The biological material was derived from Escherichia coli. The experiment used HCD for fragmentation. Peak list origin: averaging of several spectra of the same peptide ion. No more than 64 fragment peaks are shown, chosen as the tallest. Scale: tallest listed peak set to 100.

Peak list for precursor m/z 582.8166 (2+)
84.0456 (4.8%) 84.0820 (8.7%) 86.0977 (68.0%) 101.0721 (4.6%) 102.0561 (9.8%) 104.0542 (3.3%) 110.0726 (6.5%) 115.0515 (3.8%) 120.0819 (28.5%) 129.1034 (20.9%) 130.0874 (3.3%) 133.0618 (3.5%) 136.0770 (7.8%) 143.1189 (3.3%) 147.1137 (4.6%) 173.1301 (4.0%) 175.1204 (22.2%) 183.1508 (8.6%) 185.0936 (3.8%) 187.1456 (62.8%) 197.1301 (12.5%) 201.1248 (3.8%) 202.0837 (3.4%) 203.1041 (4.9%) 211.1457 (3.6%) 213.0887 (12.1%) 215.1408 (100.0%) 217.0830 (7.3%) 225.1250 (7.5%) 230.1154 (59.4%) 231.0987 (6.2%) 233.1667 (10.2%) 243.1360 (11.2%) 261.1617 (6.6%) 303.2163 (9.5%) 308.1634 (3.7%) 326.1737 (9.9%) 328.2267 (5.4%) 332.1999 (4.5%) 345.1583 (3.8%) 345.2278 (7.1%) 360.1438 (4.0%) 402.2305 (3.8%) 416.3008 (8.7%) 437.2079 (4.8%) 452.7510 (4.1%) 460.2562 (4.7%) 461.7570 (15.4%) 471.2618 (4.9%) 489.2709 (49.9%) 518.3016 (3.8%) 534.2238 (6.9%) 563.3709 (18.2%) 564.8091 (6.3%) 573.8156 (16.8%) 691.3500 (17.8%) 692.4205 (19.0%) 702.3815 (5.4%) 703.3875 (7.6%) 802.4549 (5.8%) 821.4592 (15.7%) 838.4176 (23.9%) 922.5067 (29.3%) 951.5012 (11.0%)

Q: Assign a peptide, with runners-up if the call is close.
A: ELTEEFIKR
Chance of being right: 99%

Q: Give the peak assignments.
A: imm(E-H2O) 84.0456 | imm(K-NH3) 84.0820 | imm(L/I) 86.0977 | a1 102.0561 | imm(F) 120.0819 | y1 175.1204 | int TE-CO 203.1041 | int TE-H2O 213.0887 | a2 215.1408 | b2-H2O 225.1250 | int TE 231.0987 | int FI-CO 233.1667 | b2 243.1360 | int FI 261.1617 | y2 303.2163 | b3-H2O 326.1737 | int TEE 360.1438 | y6-H2O++ 402.2305 | y3 416.3008 | y7-H2O++ 452.7510 | y7++ 461.7570 | y8++ 518.3016 | y4 563.3709 | precursor-H2O++ 573.8156 | y5 692.4205 | y6 821.4592 | y7 922.5067

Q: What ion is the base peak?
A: The identity of the m/z 215.1408 peak is a2: the first 2 residues (EL), charge 1+, minus CO.

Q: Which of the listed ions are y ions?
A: y1, y2, y3, y4, y5, y6, y7 and y8.

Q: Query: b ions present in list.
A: b2.

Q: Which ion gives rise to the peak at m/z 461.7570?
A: m/z 461.7570 corresponds to y7++, i.e. the last 7 residues (TEEFIKR), charge 2+.